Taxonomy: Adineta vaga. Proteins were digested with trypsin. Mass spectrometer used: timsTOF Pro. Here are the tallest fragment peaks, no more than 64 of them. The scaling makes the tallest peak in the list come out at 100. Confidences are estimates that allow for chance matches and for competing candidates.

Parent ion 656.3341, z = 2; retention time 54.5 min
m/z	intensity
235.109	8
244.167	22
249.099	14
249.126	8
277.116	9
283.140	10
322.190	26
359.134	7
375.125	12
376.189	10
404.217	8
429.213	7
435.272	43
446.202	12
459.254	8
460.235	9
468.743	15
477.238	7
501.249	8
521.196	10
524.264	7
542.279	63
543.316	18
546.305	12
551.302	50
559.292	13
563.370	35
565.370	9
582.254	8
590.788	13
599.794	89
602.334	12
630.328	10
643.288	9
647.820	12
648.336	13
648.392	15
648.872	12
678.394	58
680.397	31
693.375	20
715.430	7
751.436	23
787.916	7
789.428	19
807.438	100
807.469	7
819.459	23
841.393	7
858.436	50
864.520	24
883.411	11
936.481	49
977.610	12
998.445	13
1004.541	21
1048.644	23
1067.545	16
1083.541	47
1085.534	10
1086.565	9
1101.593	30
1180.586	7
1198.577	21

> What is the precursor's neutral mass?
Neutral mass: 1310.654 Da; formula: (m/z − 1.00728) × 2.

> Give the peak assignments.
322.190,y2+
376.189,b3+
404.217,y6++
435.272,y3+
460.235,y7-NH3++
468.743,y7++
542.279,y8++
563.370,y4+
590.788,y9-H2O++
599.794,y9++
647.820,precursor-NH3++
678.394,y5+
789.428,y6-H2O+
807.438,y6+
936.481,y7+
1083.541,y8+
1180.586,y9-H2O+
1198.577,y9+

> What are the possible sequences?
LDFEEDKIFR, 99%

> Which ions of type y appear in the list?
y2, y3, y4, y5, y6, y7, y8 and y9.

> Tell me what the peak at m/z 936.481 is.
Ion y7+ is the peak at m/z 936.481: the last 7 residues (EEDKIFR), charge 1+.